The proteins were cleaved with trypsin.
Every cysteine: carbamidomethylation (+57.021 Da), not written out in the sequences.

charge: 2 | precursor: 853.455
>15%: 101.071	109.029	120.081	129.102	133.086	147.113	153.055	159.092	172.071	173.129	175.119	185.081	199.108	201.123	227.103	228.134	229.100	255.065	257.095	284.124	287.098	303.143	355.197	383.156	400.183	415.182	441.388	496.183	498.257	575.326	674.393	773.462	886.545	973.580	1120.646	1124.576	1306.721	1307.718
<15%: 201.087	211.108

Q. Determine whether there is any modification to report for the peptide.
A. No, none to report.

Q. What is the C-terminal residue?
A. It is arginine (R).

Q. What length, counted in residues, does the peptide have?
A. It has 15 residues.

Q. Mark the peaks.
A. y1 +R = 175.12, y5 = 575.33, y6 +V = 674.39, y7 +V = 773.46, y8 +I = 886.55, y9 +S = 973.58, y10 +F = 1120.65, y11 +W = 1306.72, b2 +LN = 228.13, b4 +GD = 400.18, b2-NH3 = 211.11, b4-NH3 = 383.16, int NG = 172.07, int SI-CO = 173.13, int SI = 201.12, int NGD = 287.10, immonium F = 120.08, immonium W = 159.09, y11 13C = 1307.72

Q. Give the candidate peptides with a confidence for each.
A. LNGDWFSIVVASNKR, 99%

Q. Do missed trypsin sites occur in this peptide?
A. 1 found, after K14.